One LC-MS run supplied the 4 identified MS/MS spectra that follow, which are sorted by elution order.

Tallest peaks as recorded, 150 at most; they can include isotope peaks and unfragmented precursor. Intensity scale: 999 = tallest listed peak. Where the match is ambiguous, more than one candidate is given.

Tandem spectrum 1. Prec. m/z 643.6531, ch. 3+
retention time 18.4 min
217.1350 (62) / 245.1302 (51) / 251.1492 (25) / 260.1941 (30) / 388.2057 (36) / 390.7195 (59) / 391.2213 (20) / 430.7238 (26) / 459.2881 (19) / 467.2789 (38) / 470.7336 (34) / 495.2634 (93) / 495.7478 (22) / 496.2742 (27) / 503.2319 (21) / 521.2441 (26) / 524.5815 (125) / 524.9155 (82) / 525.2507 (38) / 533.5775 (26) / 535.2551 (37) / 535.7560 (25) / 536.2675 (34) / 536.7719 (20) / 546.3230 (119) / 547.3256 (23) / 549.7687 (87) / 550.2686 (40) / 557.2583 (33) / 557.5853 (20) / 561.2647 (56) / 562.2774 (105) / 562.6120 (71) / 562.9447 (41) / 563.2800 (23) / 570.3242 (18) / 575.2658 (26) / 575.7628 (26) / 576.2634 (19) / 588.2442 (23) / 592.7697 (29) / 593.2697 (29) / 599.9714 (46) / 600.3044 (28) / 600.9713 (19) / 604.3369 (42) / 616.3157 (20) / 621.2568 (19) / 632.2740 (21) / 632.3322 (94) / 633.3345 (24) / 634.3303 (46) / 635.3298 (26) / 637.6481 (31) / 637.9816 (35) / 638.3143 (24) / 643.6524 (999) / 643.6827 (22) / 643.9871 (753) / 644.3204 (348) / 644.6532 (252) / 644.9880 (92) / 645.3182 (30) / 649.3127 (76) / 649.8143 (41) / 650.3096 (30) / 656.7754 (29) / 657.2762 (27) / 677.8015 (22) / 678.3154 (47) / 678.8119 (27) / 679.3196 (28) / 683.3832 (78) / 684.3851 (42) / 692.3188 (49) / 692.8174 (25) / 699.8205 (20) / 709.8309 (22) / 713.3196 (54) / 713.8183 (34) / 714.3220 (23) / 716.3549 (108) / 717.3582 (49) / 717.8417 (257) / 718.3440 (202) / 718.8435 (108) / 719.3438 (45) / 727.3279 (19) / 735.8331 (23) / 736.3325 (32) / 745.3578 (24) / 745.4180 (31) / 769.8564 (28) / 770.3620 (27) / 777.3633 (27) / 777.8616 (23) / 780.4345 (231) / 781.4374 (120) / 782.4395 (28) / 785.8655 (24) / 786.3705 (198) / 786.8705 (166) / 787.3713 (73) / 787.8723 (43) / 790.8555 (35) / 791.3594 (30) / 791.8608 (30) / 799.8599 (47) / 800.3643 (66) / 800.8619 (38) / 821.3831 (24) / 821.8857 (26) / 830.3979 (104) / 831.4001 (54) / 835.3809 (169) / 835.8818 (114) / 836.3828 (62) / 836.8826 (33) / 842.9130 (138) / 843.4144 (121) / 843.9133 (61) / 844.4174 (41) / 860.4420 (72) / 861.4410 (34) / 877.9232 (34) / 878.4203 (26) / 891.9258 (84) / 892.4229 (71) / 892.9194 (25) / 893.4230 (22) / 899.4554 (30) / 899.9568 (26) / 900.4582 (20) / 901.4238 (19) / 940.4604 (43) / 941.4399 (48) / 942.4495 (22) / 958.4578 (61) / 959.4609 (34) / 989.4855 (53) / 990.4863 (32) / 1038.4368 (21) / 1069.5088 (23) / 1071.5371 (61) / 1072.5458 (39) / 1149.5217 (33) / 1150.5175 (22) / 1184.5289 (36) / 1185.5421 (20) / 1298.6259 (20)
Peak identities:
m/z 217.1350: a2
m/z 245.1302: b2
m/z 251.1492: internal IH
m/z 260.1941: y2
m/z 388.2057: internal IHH
m/z 390.7195: y7(2+)
m/z 391.2213: y7(2+)+i
m/z 430.7238: b7(2+)
m/z 459.2881: y4
m/z 470.7336: y8(2+)
m/z 503.2319: internal HHLD
m/z 521.2441: internal PHSQA
m/z 524.5815: y13(3+)
m/z 524.9155: y13(3+)+i
m/z 525.2507: y13(3+)+2i
m/z 535.2551: y9(2+)
m/z 535.7560: y9(2+)+i
m/z 546.3230: y5
m/z 547.3256: y5+i
m/z 562.2774: y14(3+)
m/z 562.6120: y14(3+)+i
m/z 562.9447: y14(3+)+2i
m/z 563.2800: y14(3+)+3i
m/z 575.2658: b9(2+)
m/z 575.7628: b9(2+)+i
m/z 576.2634: b9(2+)+2i
m/z 592.7697: y10(2+)
m/z 593.2697: y10(2+)+i
m/z 599.9714: y15(3+)
m/z 600.3044: y15(3+)+i
m/z 604.3369: a5
m/z 632.3322: b5
m/z 633.3345: b5+i
m/z 634.3303: internal PHSQAL
m/z 635.3298: internal PHSQAL+i
m/z 637.6481: precursor-18(3+)
m/z 637.9816: precursor-18(3+)+i
m/z 638.3143: precursor-18(3+)+2i
m/z 643.6524: precursor(3+)
m/z 643.9871: precursor(3+)+i
m/z 644.3204: precursor(3+)+2i
m/z 644.6532: precursor(3+)+3i
m/z 649.3127: y11(2+)
m/z 649.8143: y11(2+)+i
m/z 683.3832: y6
m/z 684.3851: y6+i
m/z 692.3188: b11(2+)
m/z 692.8174: b11(2+)+i
m/z 717.8417: y12(2+)
m/z 718.3440: y12(2+)+i
m/z 718.8435: y12(2+)+2i
m/z 719.3438: y12(2+)+3i
m/z 735.8331: b12(2+)
m/z 736.3325: b12(2+)+i
m/z 745.4180: b6
m/z 777.3633: y13-18(2+)
m/z 777.8616: y13-18(2+)+i
m/z 780.4345: y7
m/z 781.4374: y7+i
m/z 782.4395: y7+2i
m/z 786.3705: y13(2+)
m/z 786.8705: y13(2+)+i
m/z 787.3713: y13(2+)+2i
m/z 787.8723: y13(2+)+3i
m/z 790.8555: b13-18(2+)
m/z 791.3594: b13-18(2+)+i
m/z 791.8608: b13-18(2+)+2i
m/z 799.8599: b13(2+)
m/z 800.3643: b13(2+)+i
m/z 800.8619: b13(2+)+2i
m/z 835.3809: b14(2+)
m/z 835.8818: b14(2+)+i
m/z 836.3828: b14(2+)+2i
m/z 836.8826: b14(2+)+3i
m/z 842.9130: y14(2+)
m/z 843.4144: y14(2+)+i
m/z 843.9133: y14(2+)+2i
m/z 844.4174: y14(2+)+3i
m/z 860.4420: b7
m/z 861.4410: b7+i
m/z 891.9258: b15(2+)
m/z 892.4229: b15(2+)+i
m/z 892.9194: b15(2+)+2i
m/z 893.4230: b15(2+)+3i
m/z 899.4554: y15(2+)
m/z 899.9568: y15(2+)+i
m/z 900.4582: y15(2+)+2i
m/z 940.4604: y8
m/z 989.4855: b8
m/z 990.4863: b8+i
m/z 1069.5088: y9
m/z 1149.5217: b9
m/z 1150.5175: b9+i
m/z 1184.5289: y10
m/z 1185.5421: y10+i
Peptide: MIIHHLDEC(+57.02)PHSQALK (prob. 0.99)
Theoretical neutral mass: 1927.9397 Da
Precursor mass error: -1.1 ppm

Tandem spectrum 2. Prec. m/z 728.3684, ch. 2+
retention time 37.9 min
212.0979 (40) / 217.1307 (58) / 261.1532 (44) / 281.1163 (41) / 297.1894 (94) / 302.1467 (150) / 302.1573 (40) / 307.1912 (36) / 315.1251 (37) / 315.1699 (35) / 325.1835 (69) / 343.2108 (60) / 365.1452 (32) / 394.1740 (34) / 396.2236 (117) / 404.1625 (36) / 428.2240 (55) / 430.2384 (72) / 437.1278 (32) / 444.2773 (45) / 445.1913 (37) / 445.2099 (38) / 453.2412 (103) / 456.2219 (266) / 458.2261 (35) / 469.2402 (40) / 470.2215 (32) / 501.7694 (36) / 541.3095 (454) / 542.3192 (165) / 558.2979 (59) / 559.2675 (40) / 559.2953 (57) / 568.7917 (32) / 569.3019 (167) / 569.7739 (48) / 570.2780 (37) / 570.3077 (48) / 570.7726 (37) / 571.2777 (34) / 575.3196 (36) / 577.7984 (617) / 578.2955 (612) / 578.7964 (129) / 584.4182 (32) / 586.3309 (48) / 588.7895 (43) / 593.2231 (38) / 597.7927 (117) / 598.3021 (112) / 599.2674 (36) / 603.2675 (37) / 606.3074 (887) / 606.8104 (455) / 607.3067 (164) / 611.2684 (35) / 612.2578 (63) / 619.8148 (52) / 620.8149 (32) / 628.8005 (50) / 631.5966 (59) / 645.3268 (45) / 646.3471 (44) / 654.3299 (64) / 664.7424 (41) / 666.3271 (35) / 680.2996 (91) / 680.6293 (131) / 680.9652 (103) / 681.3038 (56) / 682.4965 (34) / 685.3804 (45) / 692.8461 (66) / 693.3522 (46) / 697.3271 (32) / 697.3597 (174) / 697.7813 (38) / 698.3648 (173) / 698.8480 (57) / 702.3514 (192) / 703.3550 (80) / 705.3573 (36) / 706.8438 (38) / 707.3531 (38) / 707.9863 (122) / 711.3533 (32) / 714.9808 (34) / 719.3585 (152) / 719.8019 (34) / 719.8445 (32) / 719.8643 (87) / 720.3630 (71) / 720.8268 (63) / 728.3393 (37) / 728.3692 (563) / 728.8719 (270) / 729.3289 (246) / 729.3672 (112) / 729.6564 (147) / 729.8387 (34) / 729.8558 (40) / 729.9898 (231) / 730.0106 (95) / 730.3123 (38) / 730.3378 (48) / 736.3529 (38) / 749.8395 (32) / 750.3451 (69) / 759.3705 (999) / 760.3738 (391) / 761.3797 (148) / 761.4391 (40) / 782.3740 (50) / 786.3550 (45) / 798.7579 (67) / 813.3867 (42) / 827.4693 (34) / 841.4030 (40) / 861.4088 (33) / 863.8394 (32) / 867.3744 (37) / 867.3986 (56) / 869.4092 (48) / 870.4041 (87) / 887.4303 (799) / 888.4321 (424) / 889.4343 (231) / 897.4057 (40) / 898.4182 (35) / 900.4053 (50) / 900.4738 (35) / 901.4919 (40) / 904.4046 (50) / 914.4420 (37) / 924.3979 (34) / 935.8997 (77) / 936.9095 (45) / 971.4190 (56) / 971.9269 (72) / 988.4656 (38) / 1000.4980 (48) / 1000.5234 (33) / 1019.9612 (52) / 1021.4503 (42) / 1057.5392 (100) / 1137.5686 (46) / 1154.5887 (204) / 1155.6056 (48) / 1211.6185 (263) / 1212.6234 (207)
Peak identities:
m/z 217.1307: a2
m/z 302.1467: b3
m/z 325.1835: internal GPGL
m/z 343.2108: y3
m/z 396.2236: internal PGLQ
m/z 428.2240: a5
m/z 430.2384: y4
m/z 453.2412: internal PGLQG
m/z 456.2219: b5
m/z 541.3095: a6
m/z 558.2979: y6
m/z 568.7917: y13-18(2+)
m/z 569.3019: b6
m/z 570.3077: b6+i
m/z 577.7984: y13(2+)
m/z 578.2955: y13(2+)+i
m/z 578.7964: y13(2+)+2i
m/z 597.7927: y14-17(2+)
m/z 606.3074: y14(2+)
m/z 606.8104: y14(2+)+i
m/z 607.3067: y14(2+)+2i
m/z 645.3268: y7
m/z 697.3597: b7
m/z 702.3514: y8
m/z 703.3550: y8+i
m/z 719.3585: precursor-18(2+)
m/z 719.8445: precursor-17(2+)
m/z 719.8643: precursor-18(2+)+i
m/z 720.3630: precursor-18(2+)+2i
m/z 728.3692: precursor(2+)
m/z 728.8719: precursor(2+)+i
m/z 729.3672: precursor(2+)+2i
m/z 759.3705: y9
m/z 760.3738: y9+i
m/z 761.3797: y9+2i
m/z 869.4092: y10-18
m/z 870.4041: y10-17
m/z 887.4303: y10
m/z 888.4321: y10+i
m/z 889.4343: y10+2i
m/z 1000.4980: y11
m/z 1057.5392: y12
m/z 1137.5686: y13-17
m/z 1154.5887: y13
m/z 1211.6185: y14
m/z 1212.6234: y14+i
Peptide: (+26.02)-AFGPGLQGGSAGSPAR (prob. 0.85)
Theoretical neutral mass: 1454.7266 Da
Precursor mass error: -3.0 ppm

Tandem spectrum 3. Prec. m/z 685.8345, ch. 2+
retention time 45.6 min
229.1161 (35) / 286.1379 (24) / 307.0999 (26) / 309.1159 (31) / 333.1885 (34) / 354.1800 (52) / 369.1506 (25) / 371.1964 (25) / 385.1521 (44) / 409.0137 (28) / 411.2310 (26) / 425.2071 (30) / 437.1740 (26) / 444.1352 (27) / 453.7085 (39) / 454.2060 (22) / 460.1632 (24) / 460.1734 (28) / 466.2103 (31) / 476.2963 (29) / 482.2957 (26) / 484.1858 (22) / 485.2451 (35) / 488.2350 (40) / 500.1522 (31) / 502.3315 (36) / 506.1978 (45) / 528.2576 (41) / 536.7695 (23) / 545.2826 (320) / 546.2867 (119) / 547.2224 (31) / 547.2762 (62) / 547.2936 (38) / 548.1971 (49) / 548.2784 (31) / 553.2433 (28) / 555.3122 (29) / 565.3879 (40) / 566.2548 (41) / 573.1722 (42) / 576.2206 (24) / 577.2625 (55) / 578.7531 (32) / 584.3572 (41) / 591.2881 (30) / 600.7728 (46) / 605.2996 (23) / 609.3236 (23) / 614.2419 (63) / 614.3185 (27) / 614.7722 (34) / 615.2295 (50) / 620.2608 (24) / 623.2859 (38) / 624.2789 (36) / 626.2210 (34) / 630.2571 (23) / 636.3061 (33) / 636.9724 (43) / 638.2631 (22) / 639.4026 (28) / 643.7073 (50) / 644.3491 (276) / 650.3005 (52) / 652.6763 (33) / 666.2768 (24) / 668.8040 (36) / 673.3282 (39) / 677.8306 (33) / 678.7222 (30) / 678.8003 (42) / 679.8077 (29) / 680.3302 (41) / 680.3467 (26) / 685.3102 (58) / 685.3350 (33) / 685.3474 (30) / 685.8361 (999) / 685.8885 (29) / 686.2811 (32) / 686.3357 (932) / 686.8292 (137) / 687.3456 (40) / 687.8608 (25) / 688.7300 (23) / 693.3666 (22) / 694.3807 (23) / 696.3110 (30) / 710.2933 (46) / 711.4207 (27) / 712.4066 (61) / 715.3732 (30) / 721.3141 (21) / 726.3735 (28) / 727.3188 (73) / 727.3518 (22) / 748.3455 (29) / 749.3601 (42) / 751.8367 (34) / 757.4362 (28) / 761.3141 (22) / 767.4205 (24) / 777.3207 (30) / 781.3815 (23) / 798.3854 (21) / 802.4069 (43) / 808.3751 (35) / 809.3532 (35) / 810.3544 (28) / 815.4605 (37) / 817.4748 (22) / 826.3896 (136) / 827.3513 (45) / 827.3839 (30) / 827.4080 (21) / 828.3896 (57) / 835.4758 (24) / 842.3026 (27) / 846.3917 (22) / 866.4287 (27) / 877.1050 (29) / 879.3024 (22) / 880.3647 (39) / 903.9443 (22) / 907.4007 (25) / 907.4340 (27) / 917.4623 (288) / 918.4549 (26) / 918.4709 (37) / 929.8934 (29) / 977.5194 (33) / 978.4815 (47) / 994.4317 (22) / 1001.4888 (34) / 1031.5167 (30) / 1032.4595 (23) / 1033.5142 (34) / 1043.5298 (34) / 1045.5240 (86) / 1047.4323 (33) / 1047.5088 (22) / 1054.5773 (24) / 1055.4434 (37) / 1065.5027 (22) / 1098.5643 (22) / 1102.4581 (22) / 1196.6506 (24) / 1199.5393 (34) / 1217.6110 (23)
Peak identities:
m/z 309.1159: b4-17
m/z 437.1740: b5-17
m/z 528.2576: y4-17
m/z 545.2826: y4
m/z 546.2867: y4+i
m/z 547.2936: y4+2i
m/z 614.2419: b6
m/z 644.3491: y5
m/z 685.8361: precursor(2+)
m/z 686.3357: precursor(2+)+i
m/z 710.2933: b7-17
m/z 727.3188: b7
m/z 757.4362: y6
m/z 798.3854: a8
m/z 808.3751: b8-18
m/z 809.3532: b8-17
m/z 810.3544: b8-17+i
m/z 826.3896: b8
m/z 917.4623: y7
m/z 918.4709: y7+i
m/z 1045.5240: y8
m/z 1199.5393: y10-17
Peptide: PGGNQC(+57.02)IVPIC(+57.02)R (prob. 0.90)
Theoretical neutral mass: 1369.6595 Da
Precursor mass error: -3.7 ppm

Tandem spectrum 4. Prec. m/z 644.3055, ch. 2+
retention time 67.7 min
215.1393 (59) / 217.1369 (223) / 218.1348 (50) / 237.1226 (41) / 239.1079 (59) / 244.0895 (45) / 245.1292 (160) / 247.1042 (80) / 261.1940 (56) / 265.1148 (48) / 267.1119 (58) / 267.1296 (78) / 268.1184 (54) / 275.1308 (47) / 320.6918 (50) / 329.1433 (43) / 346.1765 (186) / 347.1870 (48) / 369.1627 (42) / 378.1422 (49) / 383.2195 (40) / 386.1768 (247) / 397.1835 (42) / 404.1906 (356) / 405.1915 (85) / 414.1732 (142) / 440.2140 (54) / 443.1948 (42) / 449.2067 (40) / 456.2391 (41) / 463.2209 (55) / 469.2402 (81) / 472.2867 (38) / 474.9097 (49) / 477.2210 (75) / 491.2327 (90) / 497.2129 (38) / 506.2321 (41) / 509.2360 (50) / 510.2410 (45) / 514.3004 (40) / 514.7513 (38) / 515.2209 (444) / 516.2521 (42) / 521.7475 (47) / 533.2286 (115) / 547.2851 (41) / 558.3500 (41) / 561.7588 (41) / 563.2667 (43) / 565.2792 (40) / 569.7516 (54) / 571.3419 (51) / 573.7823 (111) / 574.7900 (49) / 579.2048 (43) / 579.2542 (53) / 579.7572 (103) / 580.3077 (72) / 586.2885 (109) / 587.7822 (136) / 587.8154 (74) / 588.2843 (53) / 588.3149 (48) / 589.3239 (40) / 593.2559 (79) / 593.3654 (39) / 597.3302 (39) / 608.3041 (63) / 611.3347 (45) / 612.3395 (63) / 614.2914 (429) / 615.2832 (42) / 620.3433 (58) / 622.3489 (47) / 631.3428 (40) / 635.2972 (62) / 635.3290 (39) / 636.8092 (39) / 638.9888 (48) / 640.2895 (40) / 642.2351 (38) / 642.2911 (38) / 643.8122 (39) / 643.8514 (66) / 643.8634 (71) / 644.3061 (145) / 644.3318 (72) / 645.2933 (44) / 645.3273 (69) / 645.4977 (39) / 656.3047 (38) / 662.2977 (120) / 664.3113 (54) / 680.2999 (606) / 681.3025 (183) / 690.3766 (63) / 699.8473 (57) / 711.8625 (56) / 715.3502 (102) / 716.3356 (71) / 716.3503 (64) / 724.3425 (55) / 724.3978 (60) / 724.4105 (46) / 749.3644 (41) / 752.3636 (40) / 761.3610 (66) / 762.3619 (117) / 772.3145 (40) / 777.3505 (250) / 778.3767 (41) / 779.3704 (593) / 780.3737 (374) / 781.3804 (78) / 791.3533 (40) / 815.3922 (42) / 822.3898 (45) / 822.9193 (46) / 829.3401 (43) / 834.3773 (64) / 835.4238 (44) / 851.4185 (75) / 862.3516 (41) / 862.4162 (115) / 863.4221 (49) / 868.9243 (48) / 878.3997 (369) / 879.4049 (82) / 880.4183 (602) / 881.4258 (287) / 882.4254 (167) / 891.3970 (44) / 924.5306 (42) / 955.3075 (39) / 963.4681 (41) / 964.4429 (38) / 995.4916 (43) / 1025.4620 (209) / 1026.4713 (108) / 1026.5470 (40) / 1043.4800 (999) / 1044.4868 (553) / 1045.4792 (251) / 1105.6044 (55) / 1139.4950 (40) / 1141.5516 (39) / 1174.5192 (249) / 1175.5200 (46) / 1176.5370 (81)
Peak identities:
m/z 217.1369: a2
m/z 237.1226: internal YT-28
m/z 245.1292: b2
m/z 247.1042: internal YT-18
m/z 265.1148: internal YT
m/z 267.1296: y2
m/z 386.1768: y3-18
m/z 404.1906: y3
m/z 405.1915: y3+i
m/z 414.1732: internal FEH
m/z 491.2327: b4-18
m/z 509.2360: b4
m/z 515.2209: y4-18
m/z 533.2286: y4
m/z 561.7588: b9(2+)
m/z 580.3077: a5
m/z 608.3041: b5
m/z 635.2972: precursor-18(2+)
m/z 644.3061: precursor(2+)
m/z 662.2977: y5-18
m/z 680.2999: y5
m/z 681.3025: y5+i
m/z 761.3610: y6-18
m/z 779.3704: y6
m/z 780.3737: y6+i
m/z 781.3804: y6+2i
m/z 862.4162: y7-18
m/z 863.4221: y7-18+i
m/z 880.4183: y7
m/z 881.4258: y7+i
m/z 882.4254: y7+2i
m/z 1025.4620: y8-18
m/z 1026.4713: y8-18+i
m/z 1043.4800: y8
m/z 1044.4868: y8+i
m/z 1174.5192: y9
m/z 1175.5200: y9+i
Peptide: IMYTVFEHTF (prob. 0.99)
Theoretical neutral mass: 1286.6005 Da
Precursor mass error: -3.2 ppm

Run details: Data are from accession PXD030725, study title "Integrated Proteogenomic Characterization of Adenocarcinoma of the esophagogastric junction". Derived from Homo sapiens. Experimental condition: material: esophagogastric junction tissue. Protein cleavage by trypsin. Data acquired on autoflex.